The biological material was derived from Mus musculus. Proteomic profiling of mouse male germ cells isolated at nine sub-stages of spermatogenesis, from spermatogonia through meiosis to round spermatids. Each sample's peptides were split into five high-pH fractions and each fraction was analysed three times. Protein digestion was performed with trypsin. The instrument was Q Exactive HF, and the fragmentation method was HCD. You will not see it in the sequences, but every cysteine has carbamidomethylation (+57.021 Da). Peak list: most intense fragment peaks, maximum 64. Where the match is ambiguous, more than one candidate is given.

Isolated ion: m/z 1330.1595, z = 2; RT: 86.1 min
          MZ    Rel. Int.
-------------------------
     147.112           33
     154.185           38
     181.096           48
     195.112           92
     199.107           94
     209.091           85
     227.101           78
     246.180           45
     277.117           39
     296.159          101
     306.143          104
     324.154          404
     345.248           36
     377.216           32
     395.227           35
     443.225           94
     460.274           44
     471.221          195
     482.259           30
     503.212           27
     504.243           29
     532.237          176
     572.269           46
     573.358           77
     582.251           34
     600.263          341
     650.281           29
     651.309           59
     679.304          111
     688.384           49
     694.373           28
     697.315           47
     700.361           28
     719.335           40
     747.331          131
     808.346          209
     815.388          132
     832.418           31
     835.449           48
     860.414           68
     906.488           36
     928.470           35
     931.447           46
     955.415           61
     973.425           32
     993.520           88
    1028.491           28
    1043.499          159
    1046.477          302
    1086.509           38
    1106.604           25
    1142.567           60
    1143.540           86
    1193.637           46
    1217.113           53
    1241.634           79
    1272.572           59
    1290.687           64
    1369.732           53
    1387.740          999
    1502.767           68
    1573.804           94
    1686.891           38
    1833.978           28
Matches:
  EPPPEFEFIADPPSISAFDLDVVK: 99%
Modifications: none | Theoretical neutral mass: 2658.3105 Da | Error: -2.3 ppm | Share of listed intensity explained: 75% | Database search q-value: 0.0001 | Residues the ladder does not order: E1-P2, P4-F6, E7-F8
Peak assignments: 147.112 [y(1)], 195.112 [internal-PP], 199.107 [a(2)], 209.091 [b(2)-18], 227.101 [b(2)], 246.180 [y(2)], 277.117 [internal-EF], 296.159 [a(3)], 306.143 [b(3)-18], 324.154 [b(3)], 345.248 [y(3)], 395.227 [internal-PPSI], 460.274 [y(4)], 471.221 [internal-PPEF], 482.259 [internal-PPSIS], 503.212 [internal-PEFE], 532.237 [b(5)-18], 573.358 [y(5)], 600.263 [internal-PPEFE], 650.281 [internal-PEFEF], 679.304 [b(6)-18], 688.384 [y(6)], 694.373 [y(13)^2+], 697.315 [b(6)], 747.331 [internal-PPEFEF], 808.346 [b(7)-18], 835.449 [y(7)], 906.488 [y(8)], 955.415 [b(8)-18], 973.425 [b(8)], 993.520 [y(9)], 1086.509 [b(9)], 1106.604 [y(10)], 1193.637 [y(11)], 1217.113 [y(22)^2+], 1272.572 [b(11)], 1290.687 [y(12)], 1369.732 [y(13)-18], 1387.740 [y(13)], 1502.767 [y(14)], 1573.804 [y(15)], 1686.891 [y(16)]